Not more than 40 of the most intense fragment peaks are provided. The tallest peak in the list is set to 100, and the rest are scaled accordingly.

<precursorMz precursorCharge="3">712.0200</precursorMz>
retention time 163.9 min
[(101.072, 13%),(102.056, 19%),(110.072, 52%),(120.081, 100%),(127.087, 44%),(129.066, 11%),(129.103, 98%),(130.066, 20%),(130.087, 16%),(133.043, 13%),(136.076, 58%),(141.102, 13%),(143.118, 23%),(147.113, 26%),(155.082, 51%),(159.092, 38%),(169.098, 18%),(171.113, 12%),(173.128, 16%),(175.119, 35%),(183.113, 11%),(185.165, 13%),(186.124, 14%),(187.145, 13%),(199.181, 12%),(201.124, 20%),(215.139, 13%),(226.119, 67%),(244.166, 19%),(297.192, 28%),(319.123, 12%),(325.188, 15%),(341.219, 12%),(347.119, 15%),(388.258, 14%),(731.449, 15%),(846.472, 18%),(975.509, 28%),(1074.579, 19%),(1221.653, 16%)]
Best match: GPAVIEC[+57.0215]WFVEDASGKGLAK 0.90
Molecular formula: C96H148N24O29S | Theoretical neutral mass: 2133.0565 Da | Intensity explained: 71% | Bond coverage: 10 of 19 | Protein: Tapasin (TAPBP, O15533) | Order not fixed by the main ion series: G1-P2, I5-W8, A13-K16, G17-A19
What each peak is:
- y(1), 147.113
- y(4), 388.258
- y(8), 731.449
- y(9), 846.472
- y(10), 975.509
- y(11), 1074.579
- y(12), 1221.653
- b(2), 155.082
- b(3), 226.119
- b(4), 325.188
- y(1)-H2O, 129.103
- y(1)-NH3, 130.087
- y(2)-NH3, 201.124
- a(2), 127.087
- a(4), 297.192
- int(PA-CO), 141.102
- int(AV-CO), 143.118
- int(PA), 169.098
- int(AV), 171.113
- int(GK), 186.124
- int(C[+57.0215]W-CO), 319.123
- int(C[+57.0215]W), 347.119
- immonium E, 102.056
- immonium F, 120.081
- immonium C(cam), 133.043
- immonium W, 159.092

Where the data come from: Source organism: Homo sapiens. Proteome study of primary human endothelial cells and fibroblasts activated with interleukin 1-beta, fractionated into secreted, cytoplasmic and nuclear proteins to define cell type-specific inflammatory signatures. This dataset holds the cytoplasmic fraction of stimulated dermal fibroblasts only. Fragmentation used: HCD.